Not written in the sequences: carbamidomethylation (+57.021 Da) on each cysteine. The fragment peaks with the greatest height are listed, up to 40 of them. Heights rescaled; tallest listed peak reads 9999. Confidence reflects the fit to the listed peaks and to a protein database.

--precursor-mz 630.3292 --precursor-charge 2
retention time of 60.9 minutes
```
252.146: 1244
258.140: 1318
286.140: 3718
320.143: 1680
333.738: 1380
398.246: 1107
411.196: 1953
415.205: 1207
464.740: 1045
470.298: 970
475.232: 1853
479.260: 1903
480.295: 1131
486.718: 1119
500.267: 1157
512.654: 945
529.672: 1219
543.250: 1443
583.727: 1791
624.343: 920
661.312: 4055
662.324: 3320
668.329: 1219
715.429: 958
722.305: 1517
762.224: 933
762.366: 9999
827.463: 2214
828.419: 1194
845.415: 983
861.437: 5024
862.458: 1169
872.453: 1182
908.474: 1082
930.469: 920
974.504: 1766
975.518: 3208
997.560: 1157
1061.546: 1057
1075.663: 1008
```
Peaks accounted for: y3 +YHR at 475.232, y4 +W at 661.312, y5 +T at 762.366, y6 +V at 861.437, y7 +L at 974.504, b3 +DGL at 286.140, y7-NH3++ at 479.260, b8-H2O at 930.469, a3 at 258.140
Possible peptides:
* DGLLVTWYHR, probability 99%
Mods: none | Chemical formula: C59H86N16O15 | Precursor mass error: -1.6 ppm | Intensity explained: 42% | Neutral mass: 1258.644 Da | Order taken from the database: D1-L3, Y8-R10

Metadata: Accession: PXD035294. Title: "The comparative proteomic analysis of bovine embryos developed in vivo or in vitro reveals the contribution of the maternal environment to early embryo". The sample originates from Bos taurus. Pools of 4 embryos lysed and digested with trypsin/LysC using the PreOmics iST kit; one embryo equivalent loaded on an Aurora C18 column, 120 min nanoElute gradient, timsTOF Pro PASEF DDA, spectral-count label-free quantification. Peptides were generated by digestion with trypsin. Acquisition instrument: timsTOF.